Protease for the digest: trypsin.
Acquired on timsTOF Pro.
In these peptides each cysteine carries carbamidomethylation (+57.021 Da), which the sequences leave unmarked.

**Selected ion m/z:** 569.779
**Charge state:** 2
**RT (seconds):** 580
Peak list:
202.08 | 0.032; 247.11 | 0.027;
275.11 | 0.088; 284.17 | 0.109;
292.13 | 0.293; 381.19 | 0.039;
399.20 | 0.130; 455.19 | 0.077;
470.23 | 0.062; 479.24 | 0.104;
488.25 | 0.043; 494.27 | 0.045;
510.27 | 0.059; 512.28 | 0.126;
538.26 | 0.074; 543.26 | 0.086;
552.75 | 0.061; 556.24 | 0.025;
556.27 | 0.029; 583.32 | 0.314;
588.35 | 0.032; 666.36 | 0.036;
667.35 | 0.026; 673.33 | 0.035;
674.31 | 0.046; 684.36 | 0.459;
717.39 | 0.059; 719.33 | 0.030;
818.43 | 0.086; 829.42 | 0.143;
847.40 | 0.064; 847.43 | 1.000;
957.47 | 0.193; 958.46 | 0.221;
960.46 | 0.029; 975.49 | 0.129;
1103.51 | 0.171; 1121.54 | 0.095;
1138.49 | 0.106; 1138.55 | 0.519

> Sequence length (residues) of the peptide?
9 amino acid residues.

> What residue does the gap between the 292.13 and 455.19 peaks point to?
Difference 163.06, in line with tyrosine (Y) (residue mass 163.06).

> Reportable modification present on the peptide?
None to report.

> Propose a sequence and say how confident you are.
YQYTALDHK
Estimated confidence: 99%

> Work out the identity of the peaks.
b2-NH3 at 275.11; y2 at 284.17; b2 at 292.13; y3-H2O at 381.19; y3 at 399.20; b3 at 455.19; y8-H2O^2 at 479.24; y8^2 at 488.25; y4-H2O at 494.27; y4 at 512.28; b4 at 556.24; y5 at 583.32; y6-H2O at 666.36; y6 at 684.36; y7-H2O at 829.42; y7 at 847.43; y8-H2O at 957.47; y8-NH3 at 958.46; y8 at 975.49; prec at 1138.55

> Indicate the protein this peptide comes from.
Type II secretion system protein (Amuc_1584, B2ULL7), residues 4 to 12.

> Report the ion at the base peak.
Identity of m/z 847.43: y7 - the last 7 residues (YTALDHK), charge 1+.